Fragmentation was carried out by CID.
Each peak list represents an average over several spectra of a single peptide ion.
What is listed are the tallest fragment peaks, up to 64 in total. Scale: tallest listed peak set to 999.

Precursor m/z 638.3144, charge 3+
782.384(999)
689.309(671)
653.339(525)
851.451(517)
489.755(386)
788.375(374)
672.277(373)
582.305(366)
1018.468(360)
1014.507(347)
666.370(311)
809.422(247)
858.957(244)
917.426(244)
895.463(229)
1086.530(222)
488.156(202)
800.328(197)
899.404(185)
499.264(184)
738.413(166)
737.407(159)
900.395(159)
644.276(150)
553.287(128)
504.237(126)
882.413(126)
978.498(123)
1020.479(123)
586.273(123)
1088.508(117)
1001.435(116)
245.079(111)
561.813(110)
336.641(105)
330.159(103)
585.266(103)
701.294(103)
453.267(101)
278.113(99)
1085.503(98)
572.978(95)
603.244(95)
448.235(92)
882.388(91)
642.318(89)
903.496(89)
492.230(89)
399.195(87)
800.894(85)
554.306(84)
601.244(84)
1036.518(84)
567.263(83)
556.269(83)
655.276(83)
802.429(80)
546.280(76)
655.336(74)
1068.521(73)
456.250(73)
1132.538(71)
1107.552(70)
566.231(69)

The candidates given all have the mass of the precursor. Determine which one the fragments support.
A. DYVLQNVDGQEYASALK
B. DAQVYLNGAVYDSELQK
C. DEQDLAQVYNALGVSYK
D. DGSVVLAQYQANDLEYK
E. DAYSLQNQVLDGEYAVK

DEQDLAQVYNALGVSYK, candidate C.

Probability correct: 99%
Fragment matches:
b2	245.079
b4	488.156
y5	553.287
b5	601.244
a6	644.276
y6	666.370
b6	672.277
y7	737.407
b7	800.328
y8	851.451
b8-NH3	882.388
b8	899.404
b8 13C	900.395
y9	1014.507